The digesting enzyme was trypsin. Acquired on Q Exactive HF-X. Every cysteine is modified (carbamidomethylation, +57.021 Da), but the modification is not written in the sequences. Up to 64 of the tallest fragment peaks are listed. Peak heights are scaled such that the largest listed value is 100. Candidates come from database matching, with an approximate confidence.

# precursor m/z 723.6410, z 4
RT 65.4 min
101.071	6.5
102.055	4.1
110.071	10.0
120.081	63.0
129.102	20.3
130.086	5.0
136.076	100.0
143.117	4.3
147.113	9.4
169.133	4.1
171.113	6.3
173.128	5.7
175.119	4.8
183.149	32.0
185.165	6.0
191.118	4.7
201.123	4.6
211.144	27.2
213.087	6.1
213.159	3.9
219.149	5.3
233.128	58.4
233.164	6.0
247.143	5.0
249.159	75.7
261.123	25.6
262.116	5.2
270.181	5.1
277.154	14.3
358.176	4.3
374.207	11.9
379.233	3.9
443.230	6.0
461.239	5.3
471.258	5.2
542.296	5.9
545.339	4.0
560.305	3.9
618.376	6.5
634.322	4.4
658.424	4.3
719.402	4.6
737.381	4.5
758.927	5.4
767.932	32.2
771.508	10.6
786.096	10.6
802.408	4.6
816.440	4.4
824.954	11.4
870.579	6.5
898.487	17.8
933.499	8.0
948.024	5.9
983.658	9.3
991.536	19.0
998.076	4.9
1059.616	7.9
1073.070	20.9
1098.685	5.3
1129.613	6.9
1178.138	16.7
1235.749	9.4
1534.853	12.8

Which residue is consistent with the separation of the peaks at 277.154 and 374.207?
The interval measures 97.053 and matches proline (P), residue mass 97.053.

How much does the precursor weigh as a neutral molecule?
Using (m/z − 1.00728) × 4, the mass is 2890.535 Da.

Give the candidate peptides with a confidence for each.
YIPYPLYSVFNPSDHDLVLIRLEK (0.99)

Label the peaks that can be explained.
* 147.113 = y1
* 545.339 = y4
* 658.424 = y5
* 771.508 = y6
* 870.579 = y7
* 983.658 = y8
* 1098.685 = y9
* 1235.749 = y10
* 618.376 = y10(2+)
* 719.402 = y12(2+)
* 1534.853 = y13
* 767.932 = y13(2+)
* 824.954 = y14(2+)
* 898.487 = y15(2+)
* 948.024 = y16(2+)
* 991.536 = y17(2+)
* 1073.070 = y18(2+)
* 1129.613 = y19(2+)
* 1178.138 = y20(2+)
* 277.154 = b2
* 374.207 = b3
* 634.322 = b5
* 129.102 = y1-18
* 130.086 = y1-17
* 758.927 = y13-18(2+)
* 816.440 = y14-17(2+)
* 249.159 = a2
* 183.149 = internal IP-28
* 185.165 = internal LV-28
* 211.144 = internal IP
* 213.159 = internal LV
* 219.149 = internal VF-28
* 233.128 = internal PY-28
* 247.143 = internal VF
* 261.123 = internal PY
* 262.116 = internal FN
* 358.176 = internal PYP
* 461.239 = internal PLYS
* 471.258 = internal IPYP
* 560.305 = internal PLYSV
* 102.055 = E immonium
* 110.071 = H immonium
* 120.081 = F immonium
* 136.076 = Y immonium

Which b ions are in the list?
b2, b3 and b5.

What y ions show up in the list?
y1, y4, y5, y6, y7, y8, y9, y10, y12, y13, y14, y15, y16, y17, y18, y19 and y20.

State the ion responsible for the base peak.
m/z 136.076, ion Y immonium, the immonium ion of tyrosine.

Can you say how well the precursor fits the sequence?
The calculated value is m/z 723.6390, and the resulting error is +2.8 ppm.